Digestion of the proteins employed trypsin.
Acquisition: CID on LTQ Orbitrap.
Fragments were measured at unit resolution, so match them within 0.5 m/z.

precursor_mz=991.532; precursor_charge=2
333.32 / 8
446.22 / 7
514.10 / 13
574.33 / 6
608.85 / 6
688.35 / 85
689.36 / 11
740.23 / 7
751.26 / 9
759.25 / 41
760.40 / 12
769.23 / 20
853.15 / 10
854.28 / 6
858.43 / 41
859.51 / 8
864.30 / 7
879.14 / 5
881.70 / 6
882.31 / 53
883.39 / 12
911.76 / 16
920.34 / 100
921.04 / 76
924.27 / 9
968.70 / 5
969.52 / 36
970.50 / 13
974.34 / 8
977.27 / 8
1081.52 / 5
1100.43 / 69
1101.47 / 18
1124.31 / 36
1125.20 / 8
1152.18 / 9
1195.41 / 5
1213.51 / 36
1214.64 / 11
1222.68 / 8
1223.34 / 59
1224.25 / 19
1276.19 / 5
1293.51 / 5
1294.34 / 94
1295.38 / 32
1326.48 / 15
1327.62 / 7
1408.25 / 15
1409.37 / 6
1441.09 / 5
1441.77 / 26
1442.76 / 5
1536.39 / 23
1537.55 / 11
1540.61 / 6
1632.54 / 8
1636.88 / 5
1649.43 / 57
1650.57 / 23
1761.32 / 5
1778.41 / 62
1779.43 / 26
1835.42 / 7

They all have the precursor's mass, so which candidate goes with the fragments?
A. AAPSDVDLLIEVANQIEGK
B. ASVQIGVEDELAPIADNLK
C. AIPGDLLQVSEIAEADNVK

Answer A: AAPSDVDLLIEVANQIEGK. b and y ions matched: 20 for A, 1 for B and 1 for C.

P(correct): 0.99
Annotated peaks:
333.32 y3
446.22 y4
574.33 y5
688.35 y6
689.36 y6 isotope
751.26 b8-H2O
759.25 y7
760.40 y7 isotope
769.23 b8
858.43 y8
859.51 y8 isotope
864.30 b9-H2O
882.31 b9
883.39 b9 isotope
920.34 y17 2+
977.27 b10-H2O
1100.43 y10
1101.47 y10 isotope
1124.31 b11
1125.20 b11 isotope
1213.51 y11
1214.64 y11 isotope
1223.34 b12
1224.25 b12 isotope
1294.34 b13
1295.38 b13 isotope
1326.48 y12
1327.62 y12 isotope
1441.77 y13
1442.76 y13 isotope
1536.39 b15
1537.55 b15 isotope
1540.61 y14
1632.54 b16-NH3
1649.43 b16
1650.57 b16 isotope